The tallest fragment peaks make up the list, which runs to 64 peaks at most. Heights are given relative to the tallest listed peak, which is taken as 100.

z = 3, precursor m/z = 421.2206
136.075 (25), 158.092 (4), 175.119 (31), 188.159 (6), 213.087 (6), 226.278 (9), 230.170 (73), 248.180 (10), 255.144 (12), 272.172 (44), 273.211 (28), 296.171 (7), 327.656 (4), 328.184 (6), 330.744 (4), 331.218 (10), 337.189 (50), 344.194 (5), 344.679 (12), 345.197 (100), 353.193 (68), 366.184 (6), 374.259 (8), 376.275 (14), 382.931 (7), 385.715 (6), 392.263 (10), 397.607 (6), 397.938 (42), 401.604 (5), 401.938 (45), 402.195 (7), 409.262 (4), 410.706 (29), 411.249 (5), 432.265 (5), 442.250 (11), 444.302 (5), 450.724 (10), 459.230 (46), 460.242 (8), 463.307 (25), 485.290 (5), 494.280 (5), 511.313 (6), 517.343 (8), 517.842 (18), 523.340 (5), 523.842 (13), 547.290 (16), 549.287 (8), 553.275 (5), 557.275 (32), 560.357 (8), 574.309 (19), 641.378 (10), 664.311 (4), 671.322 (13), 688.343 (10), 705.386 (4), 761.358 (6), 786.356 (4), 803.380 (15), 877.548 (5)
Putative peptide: [TMT6plex]-DPN[Deamidated]NYRPR
Probability: 99%
Modifications: a TMT 6/10/11-plex tag on the N-terminus and deamidation on N3; Theoretical neutral mass: 1260.6414 Da; Mass error: -1.1 ppm; Explained intensity: 54%; Bonds covered: 6 of 7; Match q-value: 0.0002; Protein match: ATP-binding cassette sub-family E member 1 (ABCE1, P61221); Measured neutral mass: 1260.640 Da; Order taken from the database: Y5-R6
Explained peaks: imm. Y 136.075, y1-NH3 158.092, y1 175.119, internal-PN[Deamidated] 213.087, intact tag 230.170, y2-NH3 255.144, y2 272.172, y4²⁺ 296.171, y5-NH3²⁺ 344.679, b1 345.197, y5²⁺ 353.193, y6-NH3²⁺ 402.195, y6²⁺ 410.706, y3-NH3 411.249, b2 442.250, y7²⁺ 459.230, b3 557.275, y4-NH3 574.309, b4 671.322, y6-NH3 803.380

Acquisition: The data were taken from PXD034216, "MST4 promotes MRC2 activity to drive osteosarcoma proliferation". Taxon: Homo sapiens. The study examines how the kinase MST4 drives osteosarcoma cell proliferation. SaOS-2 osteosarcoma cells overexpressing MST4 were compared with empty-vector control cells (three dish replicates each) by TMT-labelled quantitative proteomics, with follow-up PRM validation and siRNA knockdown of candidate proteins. Experimental condition: strain: SaOS-2; material: osteosarcoma cells; tmt mix: MST4 overexpression and empty vector control, three replicates each. Digested with trypsin. Acquisition details: instrument Orbitrap Fusion, fragmentation HCD.